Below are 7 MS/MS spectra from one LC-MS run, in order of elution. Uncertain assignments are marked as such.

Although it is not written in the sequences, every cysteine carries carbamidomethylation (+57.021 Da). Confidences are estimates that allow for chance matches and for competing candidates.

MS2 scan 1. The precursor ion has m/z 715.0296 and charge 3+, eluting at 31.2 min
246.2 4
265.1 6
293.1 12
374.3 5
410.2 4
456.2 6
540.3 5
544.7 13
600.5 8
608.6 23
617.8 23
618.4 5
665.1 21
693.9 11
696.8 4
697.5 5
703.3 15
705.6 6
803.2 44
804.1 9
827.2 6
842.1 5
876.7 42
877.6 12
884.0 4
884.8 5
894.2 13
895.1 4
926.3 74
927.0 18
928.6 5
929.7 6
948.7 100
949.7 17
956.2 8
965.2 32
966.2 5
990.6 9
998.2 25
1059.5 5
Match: YEVM(+15.99)YIIRPNIDEESKK (confident)
Ions assigned:
  246.2 y4 2+
  1059.5 y9
  608.6 y10 2+
  665.1 y11 2+
  803.2 y13 2+
  876.7 y14 2+
  926.3 y15 2+
  617.8 y15 3+
  293.1 b2
  928.6 b7
  827.2 b13 2+
  374.3 b3-H2O
  265.1 a2

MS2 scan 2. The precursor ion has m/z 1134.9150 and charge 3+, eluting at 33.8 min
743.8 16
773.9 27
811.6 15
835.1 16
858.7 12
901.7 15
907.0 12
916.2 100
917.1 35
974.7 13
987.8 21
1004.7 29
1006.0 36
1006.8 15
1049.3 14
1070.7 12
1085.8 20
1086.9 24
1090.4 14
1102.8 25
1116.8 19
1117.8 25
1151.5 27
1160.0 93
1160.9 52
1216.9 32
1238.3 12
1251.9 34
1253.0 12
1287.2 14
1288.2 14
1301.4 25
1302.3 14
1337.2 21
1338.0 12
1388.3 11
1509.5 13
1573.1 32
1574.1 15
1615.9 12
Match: RAGYTAVISHRSGETEDSTIADIAVATNAGQIK (tentative)
Ions assigned:
  901.7 y9
  1085.8 y11
  1573.1 y16
  858.7 b16 2+
  916.2 b17 2+
  1160.0 b22 2+
  1251.9 b24 2+
  835.1 b24 3+
  1301.4 b25 2+
  1006.0 b30 3+
  743.8 b14 2+ or y15 2+
  1574.1 y16 isotope

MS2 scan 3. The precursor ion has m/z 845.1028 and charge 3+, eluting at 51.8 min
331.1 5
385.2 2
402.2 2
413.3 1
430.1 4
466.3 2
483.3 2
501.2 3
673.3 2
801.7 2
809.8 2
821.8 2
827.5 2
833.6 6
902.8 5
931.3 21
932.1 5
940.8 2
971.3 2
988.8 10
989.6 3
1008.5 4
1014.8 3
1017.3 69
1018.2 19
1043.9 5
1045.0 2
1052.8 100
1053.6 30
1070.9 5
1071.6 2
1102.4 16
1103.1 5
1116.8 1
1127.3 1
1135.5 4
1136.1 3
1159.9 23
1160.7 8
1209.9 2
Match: TNDVAGDGTTTATVLAQAMIREGLK (fairly confident)
Ions assigned:
  902.8 y17 2+
  931.3 y18 2+
  988.8 y19 2+
  1017.3 y20 2+
  1052.8 y21 2+
  1102.4 y22 2+
  1159.9 y23 2+
  331.1 b3
  430.1 b4
  501.2 b5
  402.2 a4

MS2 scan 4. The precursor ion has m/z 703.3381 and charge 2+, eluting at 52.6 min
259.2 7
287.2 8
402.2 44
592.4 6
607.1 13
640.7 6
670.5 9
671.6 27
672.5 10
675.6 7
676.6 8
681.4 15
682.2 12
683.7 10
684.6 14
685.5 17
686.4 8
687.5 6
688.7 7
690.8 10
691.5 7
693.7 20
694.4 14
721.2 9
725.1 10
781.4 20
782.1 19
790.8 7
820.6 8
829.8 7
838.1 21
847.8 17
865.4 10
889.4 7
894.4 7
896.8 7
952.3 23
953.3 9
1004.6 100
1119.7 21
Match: (+42.01)-MLDPSIDSLMNK (fairly confident)
Ions assigned:
  592.4 y5
  820.6 y7
  1004.6 y9
  1119.7 y10
  287.2 b2
  402.2 b3
  889.4 y8-H2O
  681.4 b6-H2O
  259.2 a2
  694.4 precursor-H2O 2+

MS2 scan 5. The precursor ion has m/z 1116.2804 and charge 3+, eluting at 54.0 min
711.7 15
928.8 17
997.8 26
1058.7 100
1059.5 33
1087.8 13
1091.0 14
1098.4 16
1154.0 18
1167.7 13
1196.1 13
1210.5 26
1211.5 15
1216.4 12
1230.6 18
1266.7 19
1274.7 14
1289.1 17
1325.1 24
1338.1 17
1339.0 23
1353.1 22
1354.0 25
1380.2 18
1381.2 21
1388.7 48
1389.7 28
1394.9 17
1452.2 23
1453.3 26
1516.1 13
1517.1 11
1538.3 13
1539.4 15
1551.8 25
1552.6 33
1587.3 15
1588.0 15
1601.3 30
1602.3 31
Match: SSPNSVAGALAGVLRERGAAEIQAIGAGALNQAVK (fairly confident)
Ions assigned:
  928.8 y10
  1354.0 y14
  1289.1 y26 2+
  1353.1 y28 2+
  1388.7 y29 2+
  1587.3 y33 2+
  1058.7 y33 3+
  997.8 b21 2+
  1154.0 b24 2+
  1210.5 b25 2+
  1394.9 b30 2+
  1452.2 b31 2+
  1516.1 b32 2+
  1551.8 b33 2+
  1601.3 b34 2+

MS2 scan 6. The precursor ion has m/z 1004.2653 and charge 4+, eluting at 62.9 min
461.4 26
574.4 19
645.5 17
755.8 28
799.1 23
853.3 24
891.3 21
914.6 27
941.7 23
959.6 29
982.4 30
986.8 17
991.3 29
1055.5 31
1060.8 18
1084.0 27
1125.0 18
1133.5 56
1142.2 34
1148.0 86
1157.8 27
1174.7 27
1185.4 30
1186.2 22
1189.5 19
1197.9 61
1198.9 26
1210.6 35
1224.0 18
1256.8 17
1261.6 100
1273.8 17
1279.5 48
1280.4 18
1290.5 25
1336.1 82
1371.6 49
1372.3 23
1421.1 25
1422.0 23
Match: VIGVGGGGNNAVNRMIENEVQGVEYIAVNTDAQALNLSK (fairly confident)
Ions assigned:
  461.4 y4
  574.4 y5
  645.5 y6
  959.6 y9
  1060.8 y10
  1174.7 y11
  1273.8 y12
  755.8 b16 2+
  941.7 b19 2+
  991.3 b20 2+
  1055.5 b21 2+
  1084.0 b22 2+
  1133.5 b23 2+
  1197.9 b24 2+
  1279.5 b25 2+
  1336.1 b26 2+
  1371.6 b27 2+
  1421.1 b28 2+
  982.4 b20-H2O 2+ or b20-NH3 2+

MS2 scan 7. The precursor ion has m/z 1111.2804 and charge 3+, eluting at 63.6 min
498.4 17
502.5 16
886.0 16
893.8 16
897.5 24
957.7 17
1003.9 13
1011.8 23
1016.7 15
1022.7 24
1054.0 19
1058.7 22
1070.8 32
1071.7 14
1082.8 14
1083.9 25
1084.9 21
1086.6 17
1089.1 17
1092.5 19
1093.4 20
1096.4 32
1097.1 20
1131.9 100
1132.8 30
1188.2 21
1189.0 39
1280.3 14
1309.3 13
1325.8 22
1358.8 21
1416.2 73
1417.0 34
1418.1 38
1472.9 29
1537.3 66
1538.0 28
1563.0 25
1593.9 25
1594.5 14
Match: RLIDIVNPTPQTVDALMRLDLPSGVDIEIK (fairly confident)
Ions assigned:
  502.5 y4
  957.7 y9
  1070.8 y10
  1418.1 y26 2+
  498.4 b4
  1022.7 b9
  1563.0 b14
  1131.9 b20 2+
  1188.2 b21 2+
  1280.3 b23 2+
  1416.2 b26 2+
  1537.3 b28 2+
  1593.9 b29 2+
  1071.7 y10 isotope

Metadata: The biological source of the sample is Bacillus subtilis subsp. subtilis str. 168. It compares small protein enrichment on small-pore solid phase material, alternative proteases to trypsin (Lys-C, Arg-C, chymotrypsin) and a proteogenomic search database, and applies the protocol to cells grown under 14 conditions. The enzyme used for digestion was trypsin. The fragmentation method was CID. Fragment masses are of low resolution, good to about 0.5 m/z.